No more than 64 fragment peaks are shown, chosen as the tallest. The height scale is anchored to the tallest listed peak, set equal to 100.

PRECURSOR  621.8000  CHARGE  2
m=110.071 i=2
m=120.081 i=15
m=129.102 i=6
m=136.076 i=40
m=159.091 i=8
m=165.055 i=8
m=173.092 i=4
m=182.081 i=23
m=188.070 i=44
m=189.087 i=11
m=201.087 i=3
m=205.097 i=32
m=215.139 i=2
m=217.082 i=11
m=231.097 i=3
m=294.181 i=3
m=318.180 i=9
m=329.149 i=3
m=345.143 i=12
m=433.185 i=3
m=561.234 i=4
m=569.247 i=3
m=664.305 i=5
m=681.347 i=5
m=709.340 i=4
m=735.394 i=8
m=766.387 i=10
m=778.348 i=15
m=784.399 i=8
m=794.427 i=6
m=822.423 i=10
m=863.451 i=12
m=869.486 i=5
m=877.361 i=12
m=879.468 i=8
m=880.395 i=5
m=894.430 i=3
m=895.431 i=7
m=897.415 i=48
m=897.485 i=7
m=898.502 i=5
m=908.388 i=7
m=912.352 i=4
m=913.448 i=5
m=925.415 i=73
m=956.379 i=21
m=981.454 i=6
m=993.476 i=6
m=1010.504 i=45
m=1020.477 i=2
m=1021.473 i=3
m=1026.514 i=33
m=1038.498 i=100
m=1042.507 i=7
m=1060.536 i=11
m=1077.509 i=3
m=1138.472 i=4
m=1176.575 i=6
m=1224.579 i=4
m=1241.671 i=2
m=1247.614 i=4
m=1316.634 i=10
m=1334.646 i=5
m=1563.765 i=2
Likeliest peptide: SEYQRNFLW (prob. 99%)
Modifications: none | Mass error: +2.0 ppm | Intensity explained: 60% | Backbone bonds with an ion: 7 of 8 | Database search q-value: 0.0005 | From protein: Nuclear protein MDM1 (MDM1, Q8TC05) | Location: 9-17 | Species: Homo sapiens | Measured neutral mass: 1241.585 Da | Residues whose order the peaks leave open: S1-E2
Annotation: 205.097 = y1, 318.180 = y2, 735.394 = y5, 863.451 = y6, 1026.514 = y7, 217.082 = b2, 664.305 = b5, 778.348 = b6, 925.415 = b7, 1038.498 = b8, 908.388 = b7-NH3, 1021.473 = b8-NH3, 189.087 = a2, 897.415 = a7, 1010.504 = a8, 120.081 = imm(F), 136.076 = imm(Y), 159.091 = imm(W)

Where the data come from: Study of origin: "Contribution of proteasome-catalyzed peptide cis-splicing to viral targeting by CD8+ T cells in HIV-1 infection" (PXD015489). Sample organism: Homo sapiens. Digestion enzyme: none used. The mass spectrometer was Orbitrap Fusion Lumos.